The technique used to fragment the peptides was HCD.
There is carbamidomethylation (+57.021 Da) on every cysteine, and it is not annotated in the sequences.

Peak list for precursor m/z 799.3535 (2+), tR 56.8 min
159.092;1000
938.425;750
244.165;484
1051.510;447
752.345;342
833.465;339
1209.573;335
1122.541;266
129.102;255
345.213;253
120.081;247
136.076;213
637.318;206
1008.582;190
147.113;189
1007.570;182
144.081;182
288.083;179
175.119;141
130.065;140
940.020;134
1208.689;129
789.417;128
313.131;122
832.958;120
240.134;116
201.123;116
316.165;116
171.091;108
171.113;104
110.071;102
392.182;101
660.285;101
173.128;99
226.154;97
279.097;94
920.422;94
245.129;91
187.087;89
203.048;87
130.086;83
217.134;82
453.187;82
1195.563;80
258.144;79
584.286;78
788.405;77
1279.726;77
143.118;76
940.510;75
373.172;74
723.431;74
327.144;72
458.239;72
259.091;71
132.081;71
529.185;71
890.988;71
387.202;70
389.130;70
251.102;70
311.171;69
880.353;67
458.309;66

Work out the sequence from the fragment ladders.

The uncharged mass of the precursor at m/z 799.3535 (2+) is 1596.692 Da.

The y ions, taken from the C-terminus, build up from water plus a proton (19.018):
y1 147.113: +128.095 = K
y2 244.165: +97.052 = P
y3 345.213: +101.048 = T
y5 637.318: +292.105 = maybe E + Y; order not shown
y6 752.345: +115.027 = D
y7 938.425: +186.080 = W
y8 1051.510: +113.085 = L/I
y9 1122.541: +71.031 = A
y10 1209.573: +87.032 = S
From the last y ion up to MH+: 388.13 = unidentified residues

The b ions, taken from the N-terminus, build up from a proton (1.007):
b? 203.048: +202.041 = maybe D + S; order not shown
b? 389.130: +186.082 = W
b? 660.285: +271.155 = unidentified residues

The steps fix <gap 202.041>WSALWD<gap 292.105>TPK, where a mass stands for residues that they leave open. L stands for leucine or isoleucine, which have the same mass.

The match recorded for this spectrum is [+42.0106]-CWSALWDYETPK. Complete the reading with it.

- [+42.0106]-C[+57.0215]: calculated 202.041, observed 202.041
- YE: calculated 292.106, observed 292.105
Calculated mass 1596.692 Da; observed 1596.692 Da.

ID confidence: firm, 99%
Peak identities: 159.09 -> Imm-W, 938.43 -> y7, 244.17 -> y2, 1051.51 -> y8, 752.35 -> y6, 1209.57 -> y10, 1122.54 -> y9, 129.10 -> y1-H2O, 345.21 -> y3, 136.08 -> Imm-Y, 637.32 -> y5, 147.11 -> y1, 660.29 -> b5, 226.15 -> y2-H2O, 279.10 -> internal DY, 920.42 -> y7-H2O, 203.05 -> b1, 130.09 -> y1-NH3, 458.24 -> internal WSAL, 529.19 -> b4-H2O, 389.13 -> b2, 251.10 -> internal DY-CO